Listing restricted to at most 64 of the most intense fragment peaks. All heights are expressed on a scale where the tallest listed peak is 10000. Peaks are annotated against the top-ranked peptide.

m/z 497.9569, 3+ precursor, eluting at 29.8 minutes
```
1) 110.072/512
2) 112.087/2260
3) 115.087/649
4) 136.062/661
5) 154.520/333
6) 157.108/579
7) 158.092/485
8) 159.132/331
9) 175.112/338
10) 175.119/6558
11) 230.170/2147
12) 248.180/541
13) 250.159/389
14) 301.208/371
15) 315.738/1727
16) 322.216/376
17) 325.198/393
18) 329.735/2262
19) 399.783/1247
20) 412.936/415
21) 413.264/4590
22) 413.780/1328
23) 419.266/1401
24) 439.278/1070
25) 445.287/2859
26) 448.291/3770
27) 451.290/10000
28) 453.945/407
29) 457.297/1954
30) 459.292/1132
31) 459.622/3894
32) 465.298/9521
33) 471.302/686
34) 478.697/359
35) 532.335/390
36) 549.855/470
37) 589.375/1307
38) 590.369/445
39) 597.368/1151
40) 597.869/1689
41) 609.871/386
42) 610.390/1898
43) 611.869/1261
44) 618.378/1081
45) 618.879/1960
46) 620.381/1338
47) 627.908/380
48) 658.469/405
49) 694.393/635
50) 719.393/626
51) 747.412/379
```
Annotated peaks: 465.30 -> p-H3PO4(3+); 175.12 -> y1; 448.29 -> b5-H3PO4(2+); 329.74 -> b2(2+); 112.09 -> imm. R-NH3; 230.17 -> intact tag; 610.39 -> b8-H3PO4(2+); 413.78 -> b4(2+); 157.11 -> y1-H2O; 158.09 -> y1-NH3; 658.47 -> b2; 325.20 -> int. PAR; 532.34 -> b7-H3PO4(2+); 250.16 -> y4(2+); 301.21 -> b1
Possible identities:
1. [+229.1629]-AK[+229.1629]PAS[+79.9663]PARR (high)
Molecular formula: C56[13C]8H113N18[15N]2O18P | Calculated monoisotopic mass: 1490.8488 Da | Precursor error: +0.0 ppm | Source protein: Microtubule-associated protein 1A (Map1a, Q9QYR6) | Protein's organism: Mus musculus | Neutral mass: 1490.849 Da

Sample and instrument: The material is from Mus musculus. Phosphoproteomics of mouse models of neurodegeneration (CK-p25, 5XFAD, Tau P301S) in hippocampus and cortex, compared with wild-type or control mice. TMT-multiplexed peptides were enriched for phosphotyrosine, MAPK/CDK substrate motifs or global phosphopeptides. Conditions of this sample: method: TMT labelled, phosphopeptide enrichment, LC-MS/MS. Cleaved with trypsin. Which fragmentation method? HCD.